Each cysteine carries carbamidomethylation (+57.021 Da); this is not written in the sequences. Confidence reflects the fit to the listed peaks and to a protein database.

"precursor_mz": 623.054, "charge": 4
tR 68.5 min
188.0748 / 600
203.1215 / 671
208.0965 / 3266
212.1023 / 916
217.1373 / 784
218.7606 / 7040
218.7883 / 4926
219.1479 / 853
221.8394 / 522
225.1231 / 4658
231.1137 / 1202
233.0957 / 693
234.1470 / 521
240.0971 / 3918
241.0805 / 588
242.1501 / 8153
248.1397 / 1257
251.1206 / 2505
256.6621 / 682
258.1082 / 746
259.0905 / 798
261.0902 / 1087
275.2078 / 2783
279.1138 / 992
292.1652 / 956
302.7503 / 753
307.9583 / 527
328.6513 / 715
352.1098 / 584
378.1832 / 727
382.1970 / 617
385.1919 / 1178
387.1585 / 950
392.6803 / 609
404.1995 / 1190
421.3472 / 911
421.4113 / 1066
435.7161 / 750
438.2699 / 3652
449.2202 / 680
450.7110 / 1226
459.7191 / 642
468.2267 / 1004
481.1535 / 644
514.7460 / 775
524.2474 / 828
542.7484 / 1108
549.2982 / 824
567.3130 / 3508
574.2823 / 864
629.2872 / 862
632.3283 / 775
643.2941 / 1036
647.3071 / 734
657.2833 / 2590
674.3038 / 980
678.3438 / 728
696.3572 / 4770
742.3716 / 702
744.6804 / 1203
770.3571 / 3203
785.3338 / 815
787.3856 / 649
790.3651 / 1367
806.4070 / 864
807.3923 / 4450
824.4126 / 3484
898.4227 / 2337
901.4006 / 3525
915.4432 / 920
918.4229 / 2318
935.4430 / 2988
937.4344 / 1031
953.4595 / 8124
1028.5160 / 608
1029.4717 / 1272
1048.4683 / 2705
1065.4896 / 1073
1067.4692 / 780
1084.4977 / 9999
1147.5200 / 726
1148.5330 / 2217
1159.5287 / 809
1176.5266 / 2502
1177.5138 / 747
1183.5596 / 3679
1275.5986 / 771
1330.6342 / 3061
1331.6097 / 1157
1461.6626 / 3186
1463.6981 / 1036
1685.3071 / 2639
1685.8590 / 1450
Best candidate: LQQFFNHIMFVMEQEEYKK - near certain
Mods: none | Theoretical neutral mass: 2488.1919 Da | Cleavages seen: 12 of 18 | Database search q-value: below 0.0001 | Observed mass: 2488.187 Da
Fragment assignments:
- internal VM-CO, 203.1215
- b2-NH3, 225.1231
- internal VM, 231.1137
- internal ME-CO, 233.0957
- internal EQ-H2O, 240.0971
- internal EE-H2O, 241.0805
- b2, 242.1501
- internal MF-CO, 251.1206
- internal EQ, 258.1082
- internal EE, 259.0905
- internal ME, 261.0902
- y2, 275.2078
- internal MF, 279.1138
- internal YK, 292.1652
- internal MFV, 378.1832
- y6-NH3++, 404.1995
- y3, 438.2699
- b7-H2O++, 449.2202
- y7-H2O++, 468.2267
- y8++, 542.7484
- y4-H2O, 549.2982
- y4, 567.3130
- b5-NH3, 647.3071
- y5-H2O, 678.3438
- y5, 696.3572
- y6-H2O, 806.4070
- y6-NH3, 807.3923
- y6, 824.4126
- b7-NH3, 898.4227
- b7, 915.4432
- y7-H2O, 935.4430
- y7, 953.4595
- b8, 1028.5160
- y8-NH3, 1067.4692
- y8, 1084.4977
- y9, 1183.5596
- y10, 1330.6342
- y11, 1461.6626

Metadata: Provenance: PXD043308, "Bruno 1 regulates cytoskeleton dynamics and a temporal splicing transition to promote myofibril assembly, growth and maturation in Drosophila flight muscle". Source species: Drosophila melanogaster. The sample: material: flight muscle. The peptides come from proteins digested with trypsin. Acquisition details: instrument Q Exactive HF, fragmentation HCD.